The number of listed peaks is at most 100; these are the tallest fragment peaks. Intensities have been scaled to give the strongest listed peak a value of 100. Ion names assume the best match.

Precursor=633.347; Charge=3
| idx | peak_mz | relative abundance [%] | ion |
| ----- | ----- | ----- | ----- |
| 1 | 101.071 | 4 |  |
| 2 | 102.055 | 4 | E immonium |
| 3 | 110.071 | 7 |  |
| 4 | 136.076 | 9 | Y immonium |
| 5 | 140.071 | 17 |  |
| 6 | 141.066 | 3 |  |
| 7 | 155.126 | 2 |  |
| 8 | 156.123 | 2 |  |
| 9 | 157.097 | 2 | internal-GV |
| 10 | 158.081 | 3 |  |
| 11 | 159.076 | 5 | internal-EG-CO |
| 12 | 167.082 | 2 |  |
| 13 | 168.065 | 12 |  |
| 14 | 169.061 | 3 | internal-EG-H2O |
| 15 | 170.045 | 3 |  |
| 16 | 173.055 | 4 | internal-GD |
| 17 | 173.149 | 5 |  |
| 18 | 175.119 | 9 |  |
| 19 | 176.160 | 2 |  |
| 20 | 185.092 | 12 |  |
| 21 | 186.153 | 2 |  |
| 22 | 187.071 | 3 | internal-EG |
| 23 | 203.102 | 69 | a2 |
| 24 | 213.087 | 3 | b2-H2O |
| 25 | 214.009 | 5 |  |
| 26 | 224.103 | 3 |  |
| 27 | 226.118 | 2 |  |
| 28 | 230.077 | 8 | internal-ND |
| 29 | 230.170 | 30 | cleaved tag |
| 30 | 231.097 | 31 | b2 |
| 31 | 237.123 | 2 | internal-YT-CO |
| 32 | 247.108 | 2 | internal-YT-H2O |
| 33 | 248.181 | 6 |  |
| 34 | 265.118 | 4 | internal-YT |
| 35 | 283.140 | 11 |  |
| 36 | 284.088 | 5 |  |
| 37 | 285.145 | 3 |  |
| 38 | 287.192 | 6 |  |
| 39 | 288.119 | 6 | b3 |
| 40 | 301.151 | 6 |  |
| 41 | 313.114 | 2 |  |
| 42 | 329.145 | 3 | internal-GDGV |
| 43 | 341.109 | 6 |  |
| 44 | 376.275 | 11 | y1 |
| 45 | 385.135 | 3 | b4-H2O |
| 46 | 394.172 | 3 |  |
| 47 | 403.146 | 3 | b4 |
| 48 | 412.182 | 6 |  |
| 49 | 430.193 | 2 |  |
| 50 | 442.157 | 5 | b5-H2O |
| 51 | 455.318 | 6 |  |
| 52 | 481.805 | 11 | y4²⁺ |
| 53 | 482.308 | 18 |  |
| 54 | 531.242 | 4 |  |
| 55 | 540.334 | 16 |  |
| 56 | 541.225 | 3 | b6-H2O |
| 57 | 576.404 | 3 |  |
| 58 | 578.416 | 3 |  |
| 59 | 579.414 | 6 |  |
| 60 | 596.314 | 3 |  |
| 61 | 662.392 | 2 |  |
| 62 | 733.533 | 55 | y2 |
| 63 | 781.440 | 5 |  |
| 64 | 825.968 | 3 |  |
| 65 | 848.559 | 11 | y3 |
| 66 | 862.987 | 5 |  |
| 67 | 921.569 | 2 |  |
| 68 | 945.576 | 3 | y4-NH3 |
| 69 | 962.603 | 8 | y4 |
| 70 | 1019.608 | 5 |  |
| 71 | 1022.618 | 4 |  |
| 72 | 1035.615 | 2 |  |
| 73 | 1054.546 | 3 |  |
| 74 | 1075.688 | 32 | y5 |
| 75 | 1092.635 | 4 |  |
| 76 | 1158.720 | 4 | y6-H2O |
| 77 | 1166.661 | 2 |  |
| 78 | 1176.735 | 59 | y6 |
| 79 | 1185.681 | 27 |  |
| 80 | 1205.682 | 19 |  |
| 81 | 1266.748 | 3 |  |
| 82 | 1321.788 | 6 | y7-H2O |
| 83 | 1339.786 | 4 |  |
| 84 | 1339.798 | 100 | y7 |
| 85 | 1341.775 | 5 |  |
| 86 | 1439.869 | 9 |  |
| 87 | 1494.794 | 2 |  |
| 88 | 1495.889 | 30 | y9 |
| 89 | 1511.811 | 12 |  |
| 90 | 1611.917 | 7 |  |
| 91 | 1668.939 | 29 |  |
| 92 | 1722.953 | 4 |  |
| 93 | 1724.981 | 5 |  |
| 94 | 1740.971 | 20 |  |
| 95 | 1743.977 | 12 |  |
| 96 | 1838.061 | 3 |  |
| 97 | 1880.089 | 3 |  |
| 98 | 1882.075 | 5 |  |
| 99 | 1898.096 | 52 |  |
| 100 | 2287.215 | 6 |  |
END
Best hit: TEGDGVYTLNDK[+229.1629]K[+229.1629], confident
Theoretical neutral mass: 1897.0199 Da | Share of listed intensity explained: 53% | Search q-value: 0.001 | Residues the ladder does not order: T1-E2, G5-V6

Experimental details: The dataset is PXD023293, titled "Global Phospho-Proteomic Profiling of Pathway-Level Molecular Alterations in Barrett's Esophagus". The sample was prepared from Homo sapiens. Experimental condition: material: esophageal biopsy; multiplexed: Barrett's esophagus, paired adjacent normal and non-Barrett's control biopsies. Proteins were digested with trypsin. The measurements were made on Q Exactive HF-X. Charge deconvolution was applied to those fragments whose charge was readable.